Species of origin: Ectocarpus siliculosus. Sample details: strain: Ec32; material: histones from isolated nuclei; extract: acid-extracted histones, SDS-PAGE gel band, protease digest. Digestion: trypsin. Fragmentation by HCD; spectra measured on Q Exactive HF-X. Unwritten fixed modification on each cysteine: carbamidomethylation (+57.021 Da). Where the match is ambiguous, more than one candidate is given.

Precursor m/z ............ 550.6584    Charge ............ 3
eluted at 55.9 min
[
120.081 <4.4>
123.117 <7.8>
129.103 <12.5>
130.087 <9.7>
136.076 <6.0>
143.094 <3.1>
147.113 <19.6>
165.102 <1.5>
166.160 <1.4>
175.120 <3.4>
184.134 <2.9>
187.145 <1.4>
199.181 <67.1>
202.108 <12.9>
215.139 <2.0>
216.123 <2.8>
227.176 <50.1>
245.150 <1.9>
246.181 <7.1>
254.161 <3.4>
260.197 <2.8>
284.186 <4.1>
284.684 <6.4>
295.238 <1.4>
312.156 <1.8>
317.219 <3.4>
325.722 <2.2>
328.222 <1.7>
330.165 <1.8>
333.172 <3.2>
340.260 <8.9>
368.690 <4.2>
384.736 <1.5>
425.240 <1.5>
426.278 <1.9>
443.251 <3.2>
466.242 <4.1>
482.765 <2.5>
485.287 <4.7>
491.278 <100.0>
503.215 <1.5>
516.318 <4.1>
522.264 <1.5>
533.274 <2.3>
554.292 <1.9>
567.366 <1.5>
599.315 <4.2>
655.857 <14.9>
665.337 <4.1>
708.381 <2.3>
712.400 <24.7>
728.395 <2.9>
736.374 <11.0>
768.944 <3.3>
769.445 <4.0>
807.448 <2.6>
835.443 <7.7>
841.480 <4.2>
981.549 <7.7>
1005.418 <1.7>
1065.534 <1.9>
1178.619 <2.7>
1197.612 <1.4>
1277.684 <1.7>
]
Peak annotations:
y1	147.113
y2	246.181
y3	317.219
y5	516.318
y7	728.395
y9	981.549
y9^2+	491.278
y11^2+	599.315
y12^2+	655.857
y13^2+	712.400
y14^2+	768.944
b2	227.176
b3	340.260
y1-18	129.103
y1-17	130.087
y9-17^2+	482.765
a2	199.181
internal-IT-28	187.145
internal-IT	215.139
internal-PR	254.161
internal-ITD-18	312.156
internal-IIT	328.222
internal-ITD	330.165
internal-IITD	443.251
internal-DPRP	466.242
internal-PRPDAQ	665.337
y14^2+ isotope	769.445
Hits:
1. LLIITDPRPDAQAVK, 99%
Modified residues: none
Elemental formula: C74H128N20O22
Monoisotopic mass: 1648.9512 Da
Precursor mass error: +1.3 ppm
Matched intensity: 74%
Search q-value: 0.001
Protein match: Small ribosomal subunit protein uS2 (Esi_0110_0002, D7FHP2)
Neutral mass: 1648.953 Da